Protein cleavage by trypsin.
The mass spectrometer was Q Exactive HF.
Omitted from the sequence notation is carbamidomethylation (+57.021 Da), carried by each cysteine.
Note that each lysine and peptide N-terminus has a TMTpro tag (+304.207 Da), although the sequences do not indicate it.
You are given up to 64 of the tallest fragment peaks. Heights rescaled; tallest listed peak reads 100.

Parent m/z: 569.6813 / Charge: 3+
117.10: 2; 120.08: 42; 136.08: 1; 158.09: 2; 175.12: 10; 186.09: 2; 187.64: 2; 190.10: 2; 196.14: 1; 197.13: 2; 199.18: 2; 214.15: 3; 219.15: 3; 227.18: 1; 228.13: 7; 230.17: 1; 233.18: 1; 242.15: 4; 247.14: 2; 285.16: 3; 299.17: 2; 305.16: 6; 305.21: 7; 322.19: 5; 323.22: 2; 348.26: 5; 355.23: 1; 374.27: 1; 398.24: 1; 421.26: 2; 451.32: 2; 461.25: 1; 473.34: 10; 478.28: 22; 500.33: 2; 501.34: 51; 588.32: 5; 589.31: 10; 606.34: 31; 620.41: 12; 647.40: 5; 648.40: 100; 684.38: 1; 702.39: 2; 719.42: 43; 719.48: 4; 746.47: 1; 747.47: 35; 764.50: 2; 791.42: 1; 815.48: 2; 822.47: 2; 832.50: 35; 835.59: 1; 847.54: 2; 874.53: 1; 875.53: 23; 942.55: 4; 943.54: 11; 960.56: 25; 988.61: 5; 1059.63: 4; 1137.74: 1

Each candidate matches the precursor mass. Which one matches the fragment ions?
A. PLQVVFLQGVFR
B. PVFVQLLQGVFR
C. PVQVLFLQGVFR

PVFVQLLQGVFR, labeled B.

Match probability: 99%
Peaks accounted for: y1 at 175.12 | y2 at 322.19 | y3 at 421.26 | y4 at 478.28 | y5 at 606.34 | y6 at 719.42 | y7 at 832.50 | y8 at 960.56 | y9 at 1059.63 | b2 at 501.34 | b3 at 648.40 | b4 at 747.47 | b5 at 875.53 | b6 at 988.61 | y1-17 at 158.09 | y2-17 at 305.16 | y4-17 at 461.25 | y5-17 at 589.31 | y6-17 at 702.39 | y7-17 at 815.48 | y8-17 at 943.54 | a1 at 374.27 | a2 at 473.34 | a3 at 620.41 | a4 at 719.48 | a5 at 847.54 | int. QG at 186.09 | int. LL-28 at 199.18 | int. QL-28 at 214.15 | int. VF-28 at 219.15 | int. LL at 227.18 | int. VQ at 228.13 | int. QL at 242.15 | int. VF at 247.14 | int. QGV at 285.16 | int. LQG at 299.17 | int. QLL at 355.23 | int. LQGV at 398.24 | immonium F at 120.08 | tag ion at 305.21